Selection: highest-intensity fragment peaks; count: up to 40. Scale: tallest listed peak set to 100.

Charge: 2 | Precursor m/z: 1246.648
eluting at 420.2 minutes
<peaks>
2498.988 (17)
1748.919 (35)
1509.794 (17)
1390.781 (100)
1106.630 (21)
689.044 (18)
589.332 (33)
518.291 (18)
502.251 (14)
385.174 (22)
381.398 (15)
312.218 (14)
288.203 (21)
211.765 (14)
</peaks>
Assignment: SLSDVEIDSGVGNLLYQIATELR
Certainty: 90%
Modified residues: none
Calculated monoisotopic mass: 2491.2806 Da
From protein: glutamine--tRNA ligase (TRIADDRAFT_37025, B3RIA1)
Location: 40-62
Precursor neutral mass: 2491.281 Da
Order not fixed by the main ion series: S1-V5, E6-I7, D8-V11, G12-L14, L15-I18, T20-E21, L22-R23
Explained peaks:
288.203: y2
385.174: b4-H2O
502.251: b5
518.291: y4
589.332: y5
1106.630: y9
1390.781: y12
1748.919: y16

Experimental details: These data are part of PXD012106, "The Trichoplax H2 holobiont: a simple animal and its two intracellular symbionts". The biological source of the sample is Trichoplax sp. H2. Recorded for this sample: material: whole animals. enzyme=trypsin. MS2 spectra: HCD, acquired on Q Exactive.